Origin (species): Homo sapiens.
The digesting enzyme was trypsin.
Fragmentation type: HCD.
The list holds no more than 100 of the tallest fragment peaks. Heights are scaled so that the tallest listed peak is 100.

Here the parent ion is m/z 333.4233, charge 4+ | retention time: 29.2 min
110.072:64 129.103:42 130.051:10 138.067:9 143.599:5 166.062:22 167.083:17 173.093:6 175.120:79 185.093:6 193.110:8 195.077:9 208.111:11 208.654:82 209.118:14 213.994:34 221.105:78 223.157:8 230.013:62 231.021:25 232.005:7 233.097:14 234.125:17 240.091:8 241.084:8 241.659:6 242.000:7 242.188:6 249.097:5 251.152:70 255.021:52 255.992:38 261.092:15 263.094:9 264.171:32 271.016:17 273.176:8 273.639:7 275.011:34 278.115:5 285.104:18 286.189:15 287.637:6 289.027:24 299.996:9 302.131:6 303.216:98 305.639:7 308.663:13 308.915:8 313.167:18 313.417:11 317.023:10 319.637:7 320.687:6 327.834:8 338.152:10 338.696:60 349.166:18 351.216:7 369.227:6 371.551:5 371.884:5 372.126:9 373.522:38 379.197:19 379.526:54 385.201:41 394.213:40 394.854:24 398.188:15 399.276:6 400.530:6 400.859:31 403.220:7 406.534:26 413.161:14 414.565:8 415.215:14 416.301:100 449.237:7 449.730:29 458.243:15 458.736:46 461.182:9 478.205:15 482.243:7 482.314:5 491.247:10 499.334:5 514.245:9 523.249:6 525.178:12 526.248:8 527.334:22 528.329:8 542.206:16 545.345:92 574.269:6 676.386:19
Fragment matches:
- 175.120: y1
- 303.216: y2
- 416.301: y3
- 208.654: y3^2
- 545.345: y4
- 273.176: y4^2
- 676.386: y5
- 338.696: y5^2
- 403.220: y6^2
- 234.125: y7^4
- 406.534: y9^3
- 251.152: b2
- 398.188: b3
- 526.248: b4
- 286.189: y2-NH3
- 143.599: y2-NH3^2
- 399.276: y3-NH3
- 527.334: y4-H2O
- 264.171: y4-H2O^2
- 394.213: y6-H2O^2
- 458.243: y7-H2O^2
- 458.736: y7-NH3^2
- 319.637: b5-NH3^2
- 223.157: a2
- 233.097: int(EM-CO)
- 242.188: int(LK)
- 261.092: int(EM)
- 285.104: int(HM[Oxidation])
- 413.161: int(HM[Oxidation]Q)
- 542.206: int(HM[Oxidation]QE)
- 110.072: immonium H
Plausible peptides:
- IHM[Oxidation]QEMELKR - 99%
Mods: oxidation on M3; Calculated monoisotopic mass: 1329.6533 Da; Error: +8.1 ppm; Bonds covered: 9 of 9; Neutral mass: 1329.664 Da; Residues the ladder does not order: none